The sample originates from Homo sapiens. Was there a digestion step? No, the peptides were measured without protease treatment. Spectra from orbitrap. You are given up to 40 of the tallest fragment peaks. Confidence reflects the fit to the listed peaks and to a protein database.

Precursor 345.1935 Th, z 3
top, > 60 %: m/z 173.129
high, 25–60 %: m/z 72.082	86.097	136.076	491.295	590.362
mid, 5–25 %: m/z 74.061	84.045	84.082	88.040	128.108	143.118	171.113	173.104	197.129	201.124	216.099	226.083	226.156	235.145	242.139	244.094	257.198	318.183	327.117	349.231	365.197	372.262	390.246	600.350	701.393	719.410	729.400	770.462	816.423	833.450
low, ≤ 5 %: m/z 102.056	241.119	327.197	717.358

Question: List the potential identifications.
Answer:
- SINEVTSKR (0.99)

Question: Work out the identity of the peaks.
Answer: a2 at 173.129; y5 at 590.362; y4 at 491.295; imm L/I at 86.097; imm V at 72.082; y7 at 833.450; int. NE at 244.094; imm T at 74.061; int. NE-CO at 216.099; y7-NH3 at 816.423; b2 at 201.124; y6-H2O at 701.393; y3 at 390.246; imm K-NH3 at 84.082; y6 at 719.410; int. NE-H2O at 226.083; imm E-H2O at 84.045; imm E at 102.056

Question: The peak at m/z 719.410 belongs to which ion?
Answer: m/z: 719.410 | Ion: y6 | Description: the last 6 residues (EVTSKR), charge 1+

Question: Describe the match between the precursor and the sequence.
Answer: The theoretical m/z is 345.1927, which gives an error of +2.2 ppm.

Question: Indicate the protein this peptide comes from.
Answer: Fragile X messenger ribonucleoprotein 1 (FMR1, Q06787), residues 172 to 180.

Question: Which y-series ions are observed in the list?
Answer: y3, y4, y5, y6 and y7.